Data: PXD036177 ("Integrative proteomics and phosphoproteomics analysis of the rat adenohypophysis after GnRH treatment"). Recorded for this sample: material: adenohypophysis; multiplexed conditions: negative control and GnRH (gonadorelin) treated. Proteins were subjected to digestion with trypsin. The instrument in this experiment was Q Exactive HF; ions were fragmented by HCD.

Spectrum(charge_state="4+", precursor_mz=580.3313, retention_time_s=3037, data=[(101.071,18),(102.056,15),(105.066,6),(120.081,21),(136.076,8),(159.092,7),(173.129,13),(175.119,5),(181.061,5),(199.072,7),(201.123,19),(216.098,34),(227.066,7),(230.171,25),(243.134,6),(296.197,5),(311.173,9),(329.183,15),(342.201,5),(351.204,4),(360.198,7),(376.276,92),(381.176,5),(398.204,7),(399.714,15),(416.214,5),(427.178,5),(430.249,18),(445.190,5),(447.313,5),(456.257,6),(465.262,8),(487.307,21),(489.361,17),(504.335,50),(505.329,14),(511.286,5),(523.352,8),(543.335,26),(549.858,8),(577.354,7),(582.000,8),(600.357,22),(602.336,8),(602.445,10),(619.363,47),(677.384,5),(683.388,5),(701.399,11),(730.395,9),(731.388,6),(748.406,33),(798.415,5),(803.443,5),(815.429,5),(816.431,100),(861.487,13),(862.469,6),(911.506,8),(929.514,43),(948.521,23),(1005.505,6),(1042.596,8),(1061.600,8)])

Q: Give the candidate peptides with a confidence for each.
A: (tmt)-AELGTDLLSQLSLEDQK(tmt) 99%

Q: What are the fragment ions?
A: 101.071: imm. Q; 102.056: imm. E; 173.129: int. LS-28; 201.123: int. LS; 216.098: int. SQ; 230.171: intact tag; 243.134: int. EL; 311.173: int. LSQ-18; 329.183: int. LSQ; 342.201: int. DLL; 376.276: y1; 416.214: int. SQLS; 430.249: b2; 445.190: int. SLED; 487.307: y2-17; 504.335: y2; 543.335: b3; 600.357: b4; 602.336: y3-17; 619.363: y3; 683.388: b5-18; 701.399: b5; 730.395: y4-18; 748.406: y4; 798.415: b6-18; 816.431: b6; 861.487: y5; 911.506: b7-18; 929.514: b7; 948.521: y6; 1042.596: b8; 1061.600: y7